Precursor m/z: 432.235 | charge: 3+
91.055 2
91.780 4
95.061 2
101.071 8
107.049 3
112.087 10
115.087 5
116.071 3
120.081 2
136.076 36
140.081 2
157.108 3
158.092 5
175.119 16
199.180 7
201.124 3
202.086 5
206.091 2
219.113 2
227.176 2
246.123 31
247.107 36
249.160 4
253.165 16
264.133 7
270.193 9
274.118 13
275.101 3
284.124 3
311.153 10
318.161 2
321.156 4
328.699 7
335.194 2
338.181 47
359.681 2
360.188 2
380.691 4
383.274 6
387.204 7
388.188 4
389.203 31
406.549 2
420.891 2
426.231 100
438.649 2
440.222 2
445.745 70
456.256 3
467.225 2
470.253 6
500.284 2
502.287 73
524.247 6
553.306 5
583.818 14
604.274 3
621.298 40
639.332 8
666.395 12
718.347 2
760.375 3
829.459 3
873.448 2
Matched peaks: y1 175.119, y2 338.181, y3 467.225, y4 524.247, y5 621.298, y5 2+ 311.153, y6 2+ 389.203, y7 2+ 445.745, y8 2+ 502.287, y8 3+ 335.194, y9 2+ 583.818, y1-H2O 157.108, y1-NH3 158.092, y2-NH3 321.156, y5-NH3 604.274, y6-NH3 760.375, y6-NH3 2+ 380.691, y7-NH3 873.448, b2-H2O 274.118, b2-NH3 275.101, b3-H2O 387.204, b3-NH3 388.188, b4-H2O 500.284, b5-H2O 2+ 328.699, b8-H2O 2+ 470.253, a1 101.071, a2 264.133, parent-H2O 3+ 426.231, internal-LL-CO 199.180, internal-LL 227.176, internal-LR 270.193, internal-PGE 284.124, internal-LLR 383.274, internal-RPGE 440.222, Imm-R-NH3 112.087, Imm-Y 136.076
Top hit: QYLLRPGEYR [very high]
Monoisotopic mass: 1293.6830 Da
Bond coverage: 9 of 9
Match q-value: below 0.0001
Order taken from the database: none

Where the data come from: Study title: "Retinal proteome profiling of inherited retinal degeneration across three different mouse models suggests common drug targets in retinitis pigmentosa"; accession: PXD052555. In terms of species, the sample is from Mus musculus. The protein sample was treated with trypsin for digestion. Fragmentation by HCD; spectra measured on Q Exactive.